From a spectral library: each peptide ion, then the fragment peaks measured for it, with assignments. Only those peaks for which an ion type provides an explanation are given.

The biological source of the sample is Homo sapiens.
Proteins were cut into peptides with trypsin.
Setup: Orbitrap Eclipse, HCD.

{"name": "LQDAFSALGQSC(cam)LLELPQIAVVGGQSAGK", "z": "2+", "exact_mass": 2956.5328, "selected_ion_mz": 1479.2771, "mz_values": [204.135, 242.150, 244.092, 275.172, 334.139, 339.203, 357.177, 362.204, 410.241, 428.216, 472.255, 490.264, 509.309, 547.286, 575.278, 586.289, 587.284, 604.303, 608.378, 644.297, 662.316, 703.373, 733.351, 802.439, 828.415, 846.432, 873.480, 885.440, 986.567, 1031.521, 1100.550, 1114.633, 1118.546, 1193.676, 1194.653, 1211.673, 1324.751, 1374.655, 1391.672, 1453.795, 1504.763, 1566.877, 1633.792, 1679.993, 1746.874, 1839.995, 1927.013, 2225.164], "intensity_values": [3, 3, 3, 4, 4, 4, 6, 7, 3, 5, 2, 4, 4, 11, 4, 2, 6, 60, 4, 3, 4, 36, 10, 19, 4, 8, 34, 3, 9, 5, 2, 3, 3, 4, 5, 100, 29, 2, 2, 16, 3, 11, 3, 4, 4, 4, 8, 5], "label": ["y2", "b2", "QD internal", "y3", "DAF internal", "LPQ internal", "b3", "y4", "PQIA internal", "b4", "y5-H2O", "y5", "PQIAV internal", "y6", "b5", "y7-H2O", "y7-NH3", "y7", "PQIAVV internal", "b6-H2O", "b6", "y8", "b7", "y9", "b8-H2O", "b8", "y10", "b9-H2O", "y11", "b10", "b11-H2O", "y12", "b11", "y13-H2O", "y13-NH3", "y13", "y14", "b13-NH3", "b13", "y15", "b14", "y16", "b15", "y17", "b16", "y18", "y19", "y22"]}
Estimated confidence: 99%